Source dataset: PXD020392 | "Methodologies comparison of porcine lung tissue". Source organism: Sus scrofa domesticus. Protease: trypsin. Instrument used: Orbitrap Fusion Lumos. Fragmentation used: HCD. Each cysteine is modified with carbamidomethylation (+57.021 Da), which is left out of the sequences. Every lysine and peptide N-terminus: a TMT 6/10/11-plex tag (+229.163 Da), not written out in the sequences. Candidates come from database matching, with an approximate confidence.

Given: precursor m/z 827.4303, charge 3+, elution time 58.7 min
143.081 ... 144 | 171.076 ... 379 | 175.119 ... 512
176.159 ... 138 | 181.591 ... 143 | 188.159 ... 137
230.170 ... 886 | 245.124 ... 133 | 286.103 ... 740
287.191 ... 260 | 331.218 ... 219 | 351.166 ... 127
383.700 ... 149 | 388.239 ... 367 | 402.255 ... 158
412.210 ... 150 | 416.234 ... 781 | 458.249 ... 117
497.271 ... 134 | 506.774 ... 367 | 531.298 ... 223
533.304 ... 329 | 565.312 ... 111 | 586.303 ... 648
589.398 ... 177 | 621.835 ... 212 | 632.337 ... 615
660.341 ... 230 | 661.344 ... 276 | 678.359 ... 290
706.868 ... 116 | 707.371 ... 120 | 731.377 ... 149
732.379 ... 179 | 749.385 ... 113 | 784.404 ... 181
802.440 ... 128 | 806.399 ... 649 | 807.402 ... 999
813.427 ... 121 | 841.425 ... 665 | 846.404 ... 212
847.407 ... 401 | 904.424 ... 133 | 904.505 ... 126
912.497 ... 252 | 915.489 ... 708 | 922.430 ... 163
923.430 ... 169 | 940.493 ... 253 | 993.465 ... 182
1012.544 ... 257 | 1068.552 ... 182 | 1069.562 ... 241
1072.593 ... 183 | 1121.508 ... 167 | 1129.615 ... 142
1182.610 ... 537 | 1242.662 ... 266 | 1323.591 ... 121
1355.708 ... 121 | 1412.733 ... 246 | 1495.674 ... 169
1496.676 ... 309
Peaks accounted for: 175.119 is y1 +R; 589.398 is y3 +GK; 904.505 is y6 +GEE; 1072.593 is y8 +PA; 1129.615 is y9 +G; 565.312 is y9²⁺; 1242.662 is y10 +P[Oxidation]; 621.835 is y10²⁺; 1355.708 is y11 +P[Oxidation]; 678.359 is y11²⁺; 1412.733 is y12 +G; 706.868 is y12²⁺; 287.191 is b1 +G; 416.234 is b2 +E; 586.303 is b4 +P[Oxidation]G; 784.404 is b6 +PT; 841.425 is b7 +G; 940.493 is b8 +V; 1068.552 is b9 +Q; 388.239 is a2; 813.427 is a7; 912.497 is a8; 230.170 is whole tag; 707.371 is y12²⁺ 13C; 1069.562 is b9 13C
Candidate: GEP[Oxidation]GPTGVQGP[Oxidation]P[Oxidation]GPAGEEGKR (prob. 75%)
Precursor neutral mass: 2479.269 Da